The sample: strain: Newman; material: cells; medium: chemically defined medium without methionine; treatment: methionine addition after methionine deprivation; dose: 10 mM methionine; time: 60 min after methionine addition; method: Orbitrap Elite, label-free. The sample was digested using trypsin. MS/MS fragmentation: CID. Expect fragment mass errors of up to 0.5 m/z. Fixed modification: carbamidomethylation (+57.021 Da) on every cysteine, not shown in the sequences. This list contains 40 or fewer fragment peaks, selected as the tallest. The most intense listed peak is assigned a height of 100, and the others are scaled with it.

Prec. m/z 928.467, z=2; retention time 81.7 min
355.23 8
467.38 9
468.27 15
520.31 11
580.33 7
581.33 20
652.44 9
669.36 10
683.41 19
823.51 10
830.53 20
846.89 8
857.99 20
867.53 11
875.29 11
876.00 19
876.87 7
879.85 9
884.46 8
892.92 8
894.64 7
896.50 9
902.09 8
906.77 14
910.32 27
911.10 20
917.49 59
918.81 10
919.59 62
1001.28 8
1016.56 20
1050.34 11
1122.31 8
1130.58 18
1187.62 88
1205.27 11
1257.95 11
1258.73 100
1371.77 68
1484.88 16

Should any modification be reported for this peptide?
No, none.

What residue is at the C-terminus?
Lysine (K)

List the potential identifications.
QNEIIAGNVSFYGATSGK, high

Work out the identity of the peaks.
y13 at 1258.73, y12 at 1187.62, y14 at 1371.77, parent-H2O²⁺ at 919.59, y9 at 917.49, b5-NH3 at 581.33, y8 at 830.53, y10 at 1016.56, y7 at 683.41, y11 at 1130.58, y15 at 1484.88, b4-NH3 at 468.27, y6 at 520.31, b8-NH3 at 823.51, b6 at 669.36, b6-NH3 at 652.44, b4-H2O at 467.38, b3-NH3 at 355.23, b5-H2O at 580.33

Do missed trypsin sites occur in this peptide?
No, none.